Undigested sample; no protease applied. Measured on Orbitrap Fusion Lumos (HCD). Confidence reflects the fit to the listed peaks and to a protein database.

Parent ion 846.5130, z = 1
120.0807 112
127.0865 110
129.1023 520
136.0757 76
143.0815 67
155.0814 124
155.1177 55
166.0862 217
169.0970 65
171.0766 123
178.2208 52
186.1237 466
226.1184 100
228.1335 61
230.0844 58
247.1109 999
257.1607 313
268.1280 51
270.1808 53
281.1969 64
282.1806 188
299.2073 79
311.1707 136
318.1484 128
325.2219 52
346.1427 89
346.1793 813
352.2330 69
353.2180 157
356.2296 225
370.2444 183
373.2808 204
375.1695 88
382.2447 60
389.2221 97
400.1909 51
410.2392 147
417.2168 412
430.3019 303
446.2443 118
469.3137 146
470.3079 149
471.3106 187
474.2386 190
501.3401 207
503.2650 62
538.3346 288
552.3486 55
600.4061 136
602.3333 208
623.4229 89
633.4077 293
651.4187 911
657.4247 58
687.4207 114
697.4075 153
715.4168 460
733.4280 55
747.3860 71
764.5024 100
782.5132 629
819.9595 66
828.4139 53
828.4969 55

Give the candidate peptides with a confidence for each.
1) VM(+15.99)VAGKLI 99%

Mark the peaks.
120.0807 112 unassigned
127.0865 110 unassigned
129.1023 520 unassigned
136.0757 76 unassigned
143.0815 67 unassigned
155.0814 124 unassigned
155.1177 55 unassigned
166.0862 217 unassigned
169.0970 65 unassigned
171.0766 123 unassigned
178.2208 52 unassigned
186.1237 466 unassigned
226.1184 100 unassigned
228.1335 61 internal VAG
230.0844 58 unassigned
247.1109 999 b2
257.1607 313 internal AGK
268.1280 51 unassigned
270.1808 53 unassigned
281.1969 64 unassigned
282.1806 188 b3-CH4SO
299.2073 79 internal GKL
311.1707 136 unassigned
318.1484 128 internal M(+15.99)VA
325.2219 52 unassigned
346.1427 89 unassigned
346.1793 813 b3
352.2330 69 unassigned
353.2180 157 b4-CH4SO
356.2296 225 internal VAGK
370.2444 183 internal AGKL
373.2808 204 y3
375.1695 88 internal M(+15.99)VAG
382.2447 60 unassigned
389.2221 97 a4
400.1909 51 unassigned
410.2392 147 b5-CH4SO
417.2168 412 b4
430.3019 303 y4
446.2443 118 a5
469.3137 146 unassigned
470.3079 149 unassigned
471.3106 187 unassigned
474.2386 190 b5
501.3401 207 y5
503.2650 62 unassigned
538.3346 288 b6-CH4SO
552.3486 55 unassigned
600.4061 136 y6
602.3333 208 b6
623.4229 89 unassigned
633.4077 293 unassigned
651.4187 911 b7-CH4SO
657.4247 58 unassigned
687.4207 114 a7
697.4075 153 b7-H2O
715.4168 460 b7
733.4280 55 unassigned
747.3860 71 unassigned
764.5024 100 unassigned
782.5132 629 p-CH4SO
819.9595 66 unassigned
828.4139 53 unassigned
828.4969 55 p-H2O